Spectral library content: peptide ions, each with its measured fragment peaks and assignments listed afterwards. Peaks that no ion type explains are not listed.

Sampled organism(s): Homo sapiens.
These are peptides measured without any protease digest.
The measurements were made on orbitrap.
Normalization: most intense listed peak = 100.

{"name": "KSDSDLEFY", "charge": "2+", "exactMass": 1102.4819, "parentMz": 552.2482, "masses": [84.043, 84.081, 86.097, 102.055, 120.081, 136.076, 182.081, 243.134, 318.094, 329.149, 331.161, 405.124, 431.179, 515.210, 533.220, 646.304, 747.352, 757.343, 775.343, 904.400, 922.417], "heights": [5, 15, 34, 8, 100, 50, 68, 2, 2, 24, 2, 3, 2, 4, 13, 11, 6, 6, 40, 2, 7], "annotation": ["immonium E-H2O", "immonium K-NH3", "immonium L/I", "immonium E", "immonium F", "immonium Y", "y1", "int. LE", "int. DSD", "y2", "b3", "int. SDSD", "int. DSDL", "b5-H2O", "b5", "b6", "a7", "b7-H2O", "b7", "b8-H2O", "b8"]}
Est. probability: 99%

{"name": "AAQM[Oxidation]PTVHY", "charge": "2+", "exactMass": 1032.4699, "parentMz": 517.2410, "masses": [72.080, 84.045, 101.071, 110.071, 115.087, 136.075, 143.081, 182.080, 271.140, 319.140, 418.209, 519.255, 598.296, 616.308, 699.344, 763.342, 873.388], "heights": [17, 21, 54, 44, 29, 38, 27, 12, 30, 53, 7, 8, 11, 100, 12, 20, 25], "annotation": ["immonium V", "immonium Q-NH3", "immonium Q", "immonium H", "a2", "immonium Y", "b2", "y1", "b3", "y2", "y3", "y4", "y5-H2O", "y5", "y6-CH4SO", "y6", "y7-H2O"]}
Est. probability: 99%

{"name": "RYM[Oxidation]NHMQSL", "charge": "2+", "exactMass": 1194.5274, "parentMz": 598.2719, "masses": [84.043, 86.097, 101.071, 104.053, 110.072, 132.101, 136.075, 219.134, 292.175, 329.180, 347.192, 467.204, 480.197, 517.252, 524.211, 532.720, 581.249, 654.305, 718.304, 821.348, 849.341, 913.402, 977.405], "heights": [10, 7, 13, 26, 18, 11, 8, 3, 7, 13, 3, 2, 2, 3, 4, 7, 5, 16, 100, 22, 47, 21, 40], "annotation": ["immonium Q-NH3", "immonium L/I", "immonium Q", "immonium M", "immonium H", "y1", "immonium Y", "y2", "a2", "y3-H2O", "y3", "b3", "b7-H2O 2+", "b4-CH4SO", "b8-NH3 2+", "b8 2+", "b4", "b5-CH4SO", "b5", "a6", "b6", "b7-CH4SO", "b7"]}
Est. probability: 99%

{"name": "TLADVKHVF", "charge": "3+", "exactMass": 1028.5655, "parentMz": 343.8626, "masses": [72.081, 74.061, 86.097, 110.071, 120.081, 157.134, 166.086, 185.128, 187.072, 187.144, 209.140, 215.138, 237.135, 265.155, 300.155, 315.192, 365.231, 402.214, 408.224, 464.296, 530.308, 744.399], "heights": [32, 23, 51, 16, 100, 7, 16, 4, 3, 48, 4, 6, 7, 4, 3, 11, 5, 9, 5, 4, 10, 4], "annotation": ["immonium V", "a1", "immonium L/I", "immonium H", "immonium F", "int. LA-CO", "y1", "int. LA", "int. AD", "a2", "int. HV-CO", "b2", "int. HV", "y2", "int. LAD", "y5 2+", "int. VKH", "y3", "y7 2+", "int. VKHV", "y4", "y6"]}
Est. probability: 99%